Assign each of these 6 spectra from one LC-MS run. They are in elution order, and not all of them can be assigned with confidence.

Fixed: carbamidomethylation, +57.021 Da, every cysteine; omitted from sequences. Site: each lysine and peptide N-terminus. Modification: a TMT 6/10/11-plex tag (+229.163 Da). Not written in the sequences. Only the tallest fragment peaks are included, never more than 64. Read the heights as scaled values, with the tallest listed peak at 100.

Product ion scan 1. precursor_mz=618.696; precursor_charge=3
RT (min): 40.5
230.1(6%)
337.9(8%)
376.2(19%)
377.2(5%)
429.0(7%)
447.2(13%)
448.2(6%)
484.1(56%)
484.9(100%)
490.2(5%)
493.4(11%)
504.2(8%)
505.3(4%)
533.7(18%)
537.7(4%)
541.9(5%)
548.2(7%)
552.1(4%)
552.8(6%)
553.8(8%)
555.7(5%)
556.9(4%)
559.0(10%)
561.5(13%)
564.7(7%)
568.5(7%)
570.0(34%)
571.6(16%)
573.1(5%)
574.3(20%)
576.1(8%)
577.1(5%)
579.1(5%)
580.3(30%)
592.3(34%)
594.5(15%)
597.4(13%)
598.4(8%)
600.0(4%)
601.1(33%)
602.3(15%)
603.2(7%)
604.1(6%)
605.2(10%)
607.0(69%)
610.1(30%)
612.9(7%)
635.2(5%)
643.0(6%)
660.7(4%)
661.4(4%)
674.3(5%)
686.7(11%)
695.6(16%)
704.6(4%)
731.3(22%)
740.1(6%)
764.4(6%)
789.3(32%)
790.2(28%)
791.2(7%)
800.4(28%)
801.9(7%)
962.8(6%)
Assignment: SKPLT(ph)PSTGAK (confidence 0.95)
Ions assigned: y1 376.2 | y2 447.2 | y3 504.2 | y4 605.2 | y6 789.3 | y8-H3PO4^2+ 493.4 | y9-H3PO4^2+ 541.9 | b5-H3PO4^2+ 484.1 | b9-H2O^2+ 695.6 | y1 iso1 377.2

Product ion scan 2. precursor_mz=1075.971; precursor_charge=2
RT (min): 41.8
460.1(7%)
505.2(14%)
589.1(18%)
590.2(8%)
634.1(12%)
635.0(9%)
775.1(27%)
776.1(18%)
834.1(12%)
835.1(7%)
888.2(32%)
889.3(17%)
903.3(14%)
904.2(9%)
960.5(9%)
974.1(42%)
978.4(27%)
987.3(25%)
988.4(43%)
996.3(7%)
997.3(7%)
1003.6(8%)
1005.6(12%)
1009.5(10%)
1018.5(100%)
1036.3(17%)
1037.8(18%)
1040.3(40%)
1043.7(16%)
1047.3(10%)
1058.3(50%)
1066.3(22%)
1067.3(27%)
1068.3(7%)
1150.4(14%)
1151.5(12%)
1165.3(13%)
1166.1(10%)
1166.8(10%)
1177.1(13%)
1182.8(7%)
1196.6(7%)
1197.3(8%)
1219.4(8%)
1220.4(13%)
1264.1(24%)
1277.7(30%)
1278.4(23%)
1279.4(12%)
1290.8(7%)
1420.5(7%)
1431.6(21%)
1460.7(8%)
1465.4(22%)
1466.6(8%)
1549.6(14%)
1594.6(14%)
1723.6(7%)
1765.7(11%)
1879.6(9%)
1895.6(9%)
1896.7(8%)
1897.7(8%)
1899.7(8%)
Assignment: TEEGEIVYS(ph)AEESENR (confidence 0.98)
Ions assigned: y4 505.2 | y5 634.1 | y7 834.1 | b2 460.1 | b3 589.1 | b5 775.1 | b6 888.2 | b7 987.3 | b8 1150.4 | y8-H3PO4 903.3 | y9-H3PO4 1066.3 | y10-H3PO4 1165.3 | y11-H3PO4 1278.4 | b9-H3PO4 1219.4 | b3 iso1 590.2 | b5 iso1 776.1 | y7 iso1 835.1 | b6 iso1 889.3 | y8-H3PO4 iso1 904.2 | b8 iso1 1151.5 | y10-H3PO4 iso1 1166.1 | y11-H3PO4 iso1 1279.4

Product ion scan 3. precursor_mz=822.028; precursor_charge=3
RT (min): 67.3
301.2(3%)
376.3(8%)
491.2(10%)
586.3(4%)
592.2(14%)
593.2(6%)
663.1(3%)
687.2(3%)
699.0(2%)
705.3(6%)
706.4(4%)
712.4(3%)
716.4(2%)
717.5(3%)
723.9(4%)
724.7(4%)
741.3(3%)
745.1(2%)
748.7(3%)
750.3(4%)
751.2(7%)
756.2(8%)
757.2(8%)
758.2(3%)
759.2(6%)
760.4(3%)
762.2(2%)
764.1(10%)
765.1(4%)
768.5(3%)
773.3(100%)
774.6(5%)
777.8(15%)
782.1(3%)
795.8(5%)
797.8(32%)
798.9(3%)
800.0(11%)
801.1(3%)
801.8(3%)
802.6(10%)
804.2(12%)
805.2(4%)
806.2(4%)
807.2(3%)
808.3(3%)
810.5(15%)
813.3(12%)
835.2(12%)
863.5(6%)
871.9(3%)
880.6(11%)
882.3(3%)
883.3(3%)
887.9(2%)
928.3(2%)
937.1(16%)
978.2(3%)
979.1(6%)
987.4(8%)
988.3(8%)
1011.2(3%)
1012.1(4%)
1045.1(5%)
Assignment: APS(ph)ADMEGSEEDCALTDK (confidence 0.70); else APSADMEGS(ph)EEDCALTDK (confidence 0.20)
Ions assigned (first sequence): y1 376.3 | y2 491.2 | y3 592.2 | y4 705.3 | b1 301.2 | b5 751.2 | b6 882.3 | b14^2+ 880.6 | b15^2+ 937.1 | b16^2+ 987.4 | b13-H3PO4^2+ 795.8 | b15-H3PO4^2+ 887.9 | y3 iso1 593.2

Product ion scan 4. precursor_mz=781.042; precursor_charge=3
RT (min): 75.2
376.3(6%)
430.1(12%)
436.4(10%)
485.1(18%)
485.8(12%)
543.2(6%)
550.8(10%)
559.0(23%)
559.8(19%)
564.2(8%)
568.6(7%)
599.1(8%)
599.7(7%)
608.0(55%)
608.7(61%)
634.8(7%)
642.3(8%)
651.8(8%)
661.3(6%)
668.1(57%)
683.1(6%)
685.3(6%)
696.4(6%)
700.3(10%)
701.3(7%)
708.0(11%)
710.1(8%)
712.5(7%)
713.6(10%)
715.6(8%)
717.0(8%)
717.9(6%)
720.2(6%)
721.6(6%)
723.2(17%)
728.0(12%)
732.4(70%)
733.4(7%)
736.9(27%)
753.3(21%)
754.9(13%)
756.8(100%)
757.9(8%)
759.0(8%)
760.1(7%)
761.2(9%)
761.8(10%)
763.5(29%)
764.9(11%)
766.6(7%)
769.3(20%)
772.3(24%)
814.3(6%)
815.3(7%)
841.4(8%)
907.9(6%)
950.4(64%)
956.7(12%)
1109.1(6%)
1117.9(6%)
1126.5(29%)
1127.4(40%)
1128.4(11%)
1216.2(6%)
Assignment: SRS(ph)DVDMDPGSATAVLGPTR (confidence 0.85); else S(ph)RSDVDMDPGSATAVLGPTR (confidence 0.15)
Ions assigned (first sequence): y4 430.1 | y5 543.2 | y6 642.3 | y8 814.3 | y12 1126.5 | b6^2+ 485.1 | b7^2+ 550.8 | b8^2+ 608.7 | b10^2+ 685.3 | b16^2+ 956.7 | y7-NH3 696.4 | b6-H3PO4^2+ 436.4 | b8-H3PO4^2+ 559.0 | b14-H2O^2+ 841.4

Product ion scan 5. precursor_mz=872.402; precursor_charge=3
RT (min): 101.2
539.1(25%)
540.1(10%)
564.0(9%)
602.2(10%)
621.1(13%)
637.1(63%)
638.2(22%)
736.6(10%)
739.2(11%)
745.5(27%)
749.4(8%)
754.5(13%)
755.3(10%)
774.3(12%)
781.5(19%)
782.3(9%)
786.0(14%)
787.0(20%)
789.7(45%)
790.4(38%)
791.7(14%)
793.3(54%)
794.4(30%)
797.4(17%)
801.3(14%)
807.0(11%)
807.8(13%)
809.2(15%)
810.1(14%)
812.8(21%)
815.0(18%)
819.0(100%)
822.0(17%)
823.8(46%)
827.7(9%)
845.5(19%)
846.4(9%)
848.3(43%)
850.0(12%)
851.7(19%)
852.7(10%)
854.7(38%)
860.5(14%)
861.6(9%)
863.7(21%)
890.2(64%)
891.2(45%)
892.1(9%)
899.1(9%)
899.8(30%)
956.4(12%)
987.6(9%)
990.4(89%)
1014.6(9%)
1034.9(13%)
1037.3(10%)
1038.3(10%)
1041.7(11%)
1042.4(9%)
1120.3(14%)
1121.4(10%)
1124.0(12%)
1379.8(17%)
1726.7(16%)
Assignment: DFTAEPTENGSEAFPGVPS(ph)PTR (confidence 0.75); else DFTAEPTENGSEAFPGVPSPT(ph)R (confidence 0.15)
Ions assigned (first sequence): y4 540.1 | y5 637.1 | y8 890.2 | y9 1037.3 | y15^2+ 812.8 | b8 1120.3 | b12^2+ 754.5 | b13^2+ 789.7 | b17^2+ 990.4 | b18^2+ 1038.3 | y7 or b5 793.3 | y16^2+ or b14^2+ 863.7 | y8 iso1 891.2

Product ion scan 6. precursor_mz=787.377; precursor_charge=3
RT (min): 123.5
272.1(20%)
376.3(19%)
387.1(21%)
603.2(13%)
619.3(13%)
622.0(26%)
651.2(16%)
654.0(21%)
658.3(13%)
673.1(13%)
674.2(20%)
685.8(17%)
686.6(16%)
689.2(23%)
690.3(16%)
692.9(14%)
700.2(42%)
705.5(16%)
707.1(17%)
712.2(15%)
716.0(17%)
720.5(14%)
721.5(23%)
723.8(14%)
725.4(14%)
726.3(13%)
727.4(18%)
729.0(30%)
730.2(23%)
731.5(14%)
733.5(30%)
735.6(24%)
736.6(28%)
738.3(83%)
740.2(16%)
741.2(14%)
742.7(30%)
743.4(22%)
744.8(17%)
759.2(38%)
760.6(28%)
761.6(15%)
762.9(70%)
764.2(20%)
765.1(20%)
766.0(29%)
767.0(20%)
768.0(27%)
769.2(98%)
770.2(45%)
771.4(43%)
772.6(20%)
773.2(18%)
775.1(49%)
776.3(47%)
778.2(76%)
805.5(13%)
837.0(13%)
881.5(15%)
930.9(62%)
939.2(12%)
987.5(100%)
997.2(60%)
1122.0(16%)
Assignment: SLS(ph)TNGENMGVAVQYLDPR (confidence 0.40); else SLST(ph)NGENMGVAVQYLDPR (confidence 0.15)
Ions assigned (first sequence): y2 272.1 | y3 387.1 | y14^2+ 775.1 | b11^2+ 700.2 | b15^2+ 930.9 | b16^2+ 987.5 | b11-H3PO4^2+ or b10^2+ 651.2

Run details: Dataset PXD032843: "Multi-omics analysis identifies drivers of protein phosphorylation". The sample material stems from Mus musculus. Proteins were cut into peptides with trypsin. The fragments were produced by CID. Fragments were measured at unit resolution, so match them within 0.5 m/z.